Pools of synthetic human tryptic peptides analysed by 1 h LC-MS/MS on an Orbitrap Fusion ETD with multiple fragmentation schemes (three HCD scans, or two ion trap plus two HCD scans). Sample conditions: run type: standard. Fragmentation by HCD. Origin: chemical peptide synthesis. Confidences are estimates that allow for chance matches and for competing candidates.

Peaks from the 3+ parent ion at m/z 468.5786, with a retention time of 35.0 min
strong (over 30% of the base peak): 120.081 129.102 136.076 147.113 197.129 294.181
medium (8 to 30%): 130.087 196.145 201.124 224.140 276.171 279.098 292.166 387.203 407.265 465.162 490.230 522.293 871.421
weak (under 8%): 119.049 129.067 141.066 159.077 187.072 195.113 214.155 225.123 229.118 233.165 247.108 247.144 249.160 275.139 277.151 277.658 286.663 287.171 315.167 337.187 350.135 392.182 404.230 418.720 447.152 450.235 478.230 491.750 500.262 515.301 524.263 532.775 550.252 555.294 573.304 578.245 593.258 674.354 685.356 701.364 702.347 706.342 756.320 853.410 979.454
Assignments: 147.113 y1, 294.181 y2, 407.265 y3, 522.293 y4, 685.356 y5, 871.421 y7, 500.262 y8 2+, 129.102 y1-H2O, 130.087 y1-NH3, 276.171 y2-H2O, 277.151 y2-NH3, 853.410 y7-H2O, 491.750 y8-NH3 2+, 224.140 b2-H2O, 225.123 b2-NH3, 387.203 b3-H2O, 515.301 b4-H2O, 573.304 b5-NH3, 286.663 b5-H2O 2+, 701.364 b6-H2O, 702.347 b6-NH3, 979.454 b8-H2O, 490.230 b8-H2O 2+, 214.155 a2, 159.077 internal GE-CO, 187.072 internal GE, 201.124 internal DI-CO, 229.118 internal DI, 279.098 internal YD, 292.166 internal YK, 315.167 internal KGE, 350.135 internal GEY, 392.182 internal YDI, 465.162 internal GEYD, 478.230 internal YKGE, 120.081 F immonium, 136.076 Y immonium
Suggested sequence: QLYKGEYDIFK
Reliability: confident, 99%
Alternative assignments: none
Calculated mass: 1402.7133 Da
Matched intensity: 79%
Backbone bonds with an ion: 7 of 10
Measured neutral mass: 1402.714 Da